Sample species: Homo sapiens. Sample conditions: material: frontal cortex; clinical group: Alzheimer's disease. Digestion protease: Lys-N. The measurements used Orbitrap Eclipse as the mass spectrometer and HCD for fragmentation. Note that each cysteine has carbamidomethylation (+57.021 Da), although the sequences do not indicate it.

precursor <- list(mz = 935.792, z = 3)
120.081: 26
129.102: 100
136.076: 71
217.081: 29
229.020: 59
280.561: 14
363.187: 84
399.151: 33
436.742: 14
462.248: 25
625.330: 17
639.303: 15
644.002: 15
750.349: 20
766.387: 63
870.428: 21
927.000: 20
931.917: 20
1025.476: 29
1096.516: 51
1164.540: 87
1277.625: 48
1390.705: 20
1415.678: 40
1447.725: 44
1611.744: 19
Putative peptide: KAFYQQPDADIIGYVASEEAFVKES - 90%
Molecular formula: C128H189N29O42; Backbone bonds with an ion: 9 of 24; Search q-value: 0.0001; Protein: Clathrin light chain B (CLTB, P09497); Location: 159-183; Neutral mass: 2804.354 Da; Residues whose order the peaks leave open: K1-Q6, P7-D10, Y14-V15, S17-F21, K23-S25
Fragment annotation: [(363.187, "y3"), (462.248, "y4"), (1025.476, "y9"), (1096.516, "y10"), (1415.678, "y13"), (766.387, "b6"), (1164.540, "b10"), (1277.625, "b11"), (639.303, "b11++"), (1390.705, "b12"), (1447.725, "b13"), (217.081, "y2-H2O"), (870.428, "y16-NH3++"), (399.151, "PDAD internal"), (120.081, "imm. F"), (136.076, "imm. Y")]